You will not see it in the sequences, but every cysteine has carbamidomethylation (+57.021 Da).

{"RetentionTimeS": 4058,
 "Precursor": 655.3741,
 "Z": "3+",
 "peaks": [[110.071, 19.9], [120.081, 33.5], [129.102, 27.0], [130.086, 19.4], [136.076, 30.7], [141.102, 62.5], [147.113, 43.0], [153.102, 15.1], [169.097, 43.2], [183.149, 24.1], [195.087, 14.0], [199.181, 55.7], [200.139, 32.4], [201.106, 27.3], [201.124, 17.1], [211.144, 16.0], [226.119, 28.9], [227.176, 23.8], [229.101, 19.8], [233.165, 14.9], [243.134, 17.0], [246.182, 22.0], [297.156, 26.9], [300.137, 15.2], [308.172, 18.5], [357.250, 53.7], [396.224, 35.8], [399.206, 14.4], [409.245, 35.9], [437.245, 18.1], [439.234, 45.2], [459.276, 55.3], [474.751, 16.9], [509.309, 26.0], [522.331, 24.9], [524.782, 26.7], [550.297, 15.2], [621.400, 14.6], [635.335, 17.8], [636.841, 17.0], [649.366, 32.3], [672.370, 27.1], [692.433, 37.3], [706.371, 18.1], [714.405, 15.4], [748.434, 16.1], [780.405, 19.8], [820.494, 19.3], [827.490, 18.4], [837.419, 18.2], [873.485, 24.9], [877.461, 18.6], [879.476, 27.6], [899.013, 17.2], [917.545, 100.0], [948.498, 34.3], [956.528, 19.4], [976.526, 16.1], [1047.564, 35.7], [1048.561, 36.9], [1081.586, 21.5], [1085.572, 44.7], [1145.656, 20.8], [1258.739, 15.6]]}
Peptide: APMVIGHLEVPQAVIYVK (prob. 0.99)
PTMs: none; Bonds covered: 14 of 17; Measured neutral mass: 1963.100 Da
Identified fragments: 917.545 y8 | 141.102 a2 | 459.276 y8++ | 169.097 b2 | 147.113 y1 | 692.433 y6 | 1048.561 b10 isotope | 409.245 y3 | 396.224 int. VPQA | 1047.564 b10 | 948.498 b9 | 649.366 precursor-H2O+++ | 136.076 imm(Y) | 226.119 int. PQ | 201.106 int. PM-CO | 672.370 int. PQAVIY | 129.102 y1-H2O | 297.156 int. PQA | 509.309 int. PQAVI | 522.331 y4 | 246.182 y2 | 1145.656 y10 | 110.071 imm(H) | 229.101 int. PM | 130.086 y1-NH3 | 820.494 y7 | 308.172 int. IGH | 706.371 b7 | 635.335 int. PMVIGH | 636.841 b12++ | 243.134 int. LE | 474.751 b9++ | 1258.739 y11 | 300.137 b3 | 621.400 y5 | 399.206 b4 | 195.087 int. GH

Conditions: Protease for the digest: trypsin. Instrument: Orbitrap Exploris 480, HCD.